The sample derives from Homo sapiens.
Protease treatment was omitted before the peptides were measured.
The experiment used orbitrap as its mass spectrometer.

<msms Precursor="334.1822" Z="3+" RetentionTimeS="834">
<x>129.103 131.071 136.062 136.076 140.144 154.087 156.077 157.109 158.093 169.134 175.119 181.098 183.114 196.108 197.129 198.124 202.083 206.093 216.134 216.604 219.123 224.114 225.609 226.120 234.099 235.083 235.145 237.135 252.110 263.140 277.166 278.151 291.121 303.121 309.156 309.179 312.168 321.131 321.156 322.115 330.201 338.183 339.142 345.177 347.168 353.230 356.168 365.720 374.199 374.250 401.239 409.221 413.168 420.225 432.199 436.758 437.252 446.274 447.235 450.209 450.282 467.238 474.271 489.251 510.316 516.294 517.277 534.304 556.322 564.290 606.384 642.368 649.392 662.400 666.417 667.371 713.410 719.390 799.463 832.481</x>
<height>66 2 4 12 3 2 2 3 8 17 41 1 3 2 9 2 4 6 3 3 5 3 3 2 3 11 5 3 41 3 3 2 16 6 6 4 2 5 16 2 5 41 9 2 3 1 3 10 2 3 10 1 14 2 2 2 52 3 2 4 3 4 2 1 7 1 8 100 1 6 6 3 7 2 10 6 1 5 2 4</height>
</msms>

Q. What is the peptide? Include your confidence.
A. HNSKPVYR
Match confidence: almost certain, 99%

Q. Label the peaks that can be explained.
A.
m/z 136.076: imm(Y)
m/z 157.109: y1-H2O
m/z 158.093: y1-NH3
m/z 169.134: internal-PV-CO
m/z 175.119: y1
m/z 197.129: internal-PV
m/z 198.124: internal-SK-H2O
m/z 202.083: internal-NS
m/z 216.134: internal-SK
m/z 224.114: a2
m/z 225.609: b4-NH3++
m/z 234.099: b2-H2O
m/z 235.083: b2-NH3
m/z 235.145: internal-VY-CO
m/z 252.110: b2
m/z 263.140: internal-VY
m/z 321.131: b3-H2O
m/z 321.156: y2-NH3
m/z 322.115: b3-NH3
m/z 338.183: y2
m/z 339.142: b3
m/z 420.225: y3-NH3
m/z 437.252: y3
m/z 450.209: b4-NH3
m/z 467.238: b4
m/z 516.294: y4-H2O
m/z 517.277: y4-NH3
m/z 534.304: y4
m/z 564.290: b5
m/z 662.400: y5

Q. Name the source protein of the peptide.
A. RNA polymerase-associated protein RTF1 homolog (RTF1, Q92541), residues 394 to 401.